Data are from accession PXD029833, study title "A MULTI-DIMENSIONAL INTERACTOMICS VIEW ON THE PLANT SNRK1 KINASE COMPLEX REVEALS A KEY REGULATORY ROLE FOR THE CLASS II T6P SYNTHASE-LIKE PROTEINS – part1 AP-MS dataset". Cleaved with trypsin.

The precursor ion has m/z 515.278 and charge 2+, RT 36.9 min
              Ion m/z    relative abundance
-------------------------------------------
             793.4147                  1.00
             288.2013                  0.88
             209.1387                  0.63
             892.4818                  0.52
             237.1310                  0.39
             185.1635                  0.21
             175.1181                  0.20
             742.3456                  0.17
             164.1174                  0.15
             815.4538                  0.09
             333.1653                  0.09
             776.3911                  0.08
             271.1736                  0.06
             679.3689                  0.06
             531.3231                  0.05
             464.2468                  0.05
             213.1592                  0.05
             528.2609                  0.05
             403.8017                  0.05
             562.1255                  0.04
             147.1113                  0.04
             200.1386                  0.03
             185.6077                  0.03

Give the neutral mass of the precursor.
1028.541 Da, i.e. (m/z − 1.00728) × 2.

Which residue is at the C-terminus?
Arginine [R].

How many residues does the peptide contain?
It has 8 residues.

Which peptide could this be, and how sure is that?
HVNIYDLR (almost certain)

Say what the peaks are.
175.1181 (y_1+ +R), 288.2013 (y_2+ +L), 679.3689 (y_5+ +IYD), 793.4147 (y_6+ +N), 892.4818 (y_7+ +V), 237.1310 (b_2+ +HV), 742.3456 (b_6+), 271.1736 (y_2-NH3+), 776.3911 (y_6-NH3+), 333.1653 (b_3-H2O+), 209.1387 (a_2+)

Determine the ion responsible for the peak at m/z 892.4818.
m/z 892.4818 = y_7+; the last 7 residues (VNIYDLR), charge 1+.